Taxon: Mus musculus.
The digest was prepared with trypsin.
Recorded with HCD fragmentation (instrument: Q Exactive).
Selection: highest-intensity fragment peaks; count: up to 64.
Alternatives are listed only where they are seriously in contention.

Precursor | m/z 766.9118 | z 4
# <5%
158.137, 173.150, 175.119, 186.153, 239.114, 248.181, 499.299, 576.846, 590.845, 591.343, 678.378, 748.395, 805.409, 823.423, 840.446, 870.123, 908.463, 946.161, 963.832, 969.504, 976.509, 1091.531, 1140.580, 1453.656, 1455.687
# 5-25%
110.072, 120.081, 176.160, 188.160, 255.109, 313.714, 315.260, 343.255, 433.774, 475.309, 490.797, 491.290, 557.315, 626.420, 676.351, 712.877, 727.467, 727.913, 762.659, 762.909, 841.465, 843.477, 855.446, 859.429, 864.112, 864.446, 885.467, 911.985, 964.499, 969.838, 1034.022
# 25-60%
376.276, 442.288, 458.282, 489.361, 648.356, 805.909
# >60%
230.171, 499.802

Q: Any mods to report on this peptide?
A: Yes, as follows: a TMT 6/10/11-plex tag on the N-terminus, dioxidation on W3, a TMT 6/10/11-plex tag on K5 and a TMT 6/10/11-plex tag on K19.

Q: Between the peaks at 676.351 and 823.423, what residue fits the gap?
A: Spacing 147.072 -> phenylalanine (F), residue mass 147.068.

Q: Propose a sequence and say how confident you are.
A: [+229.1629]-IDW[+31.9898]FK[+229.1629]DEADVLEDDRTHIK[+229.1629] (confidence 90%)

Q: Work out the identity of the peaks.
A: 376.276 is y1; 489.361 is y2; 626.420 is y3; 313.714 is y3(2+); 727.467 is y4; 442.288 is y5(2+); 499.802 is y6(2+); 557.315 is y7(2+); 678.378 is y9(2+); 727.913 is y10(2+); 885.467 is y13(2+); 343.255 is b1; 458.282 is b2; 676.351 is b3; 823.423 is b4; 590.845 is b5(2+); 648.356 is b6(2+); 712.877 is b7(2+); 748.395 is b8(2+); 805.909 is b9(2+); 855.446 is b10(2+); 911.985 is b11(2+); 976.509 is b12(2+); 1034.022 is b13(2+); 1091.531 is b14(2+); 859.429 is b17(3+); 433.774 is y5-NH3(2+); 490.797 is y6-H2O(2+); 491.290 is y6-NH3(2+); 805.409 is b4-H2O; 315.260 is a1; 762.659 is p-NH3(4+); 239.114 is internal TH; 110.072 is imm. H; 120.081 is imm. F; 230.171 is intact tag; 591.343 is b5(2+) isotope; 762.909 is p-NH3(4+) isotope

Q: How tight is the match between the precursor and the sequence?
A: Using the theoretical m/z of 766.9103, one obtains an error of +1.9 ppm.

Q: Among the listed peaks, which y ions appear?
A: y1, y2, y3, y4, y5, y6, y7, y9, y10 and y13.

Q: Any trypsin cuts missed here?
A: 2, on the C-terminal side of K5 and R15.

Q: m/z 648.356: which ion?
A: The peak at m/z 648.356 is the ion b6(2+), which here means the first 6 residues (IDWFKD), charge 2+.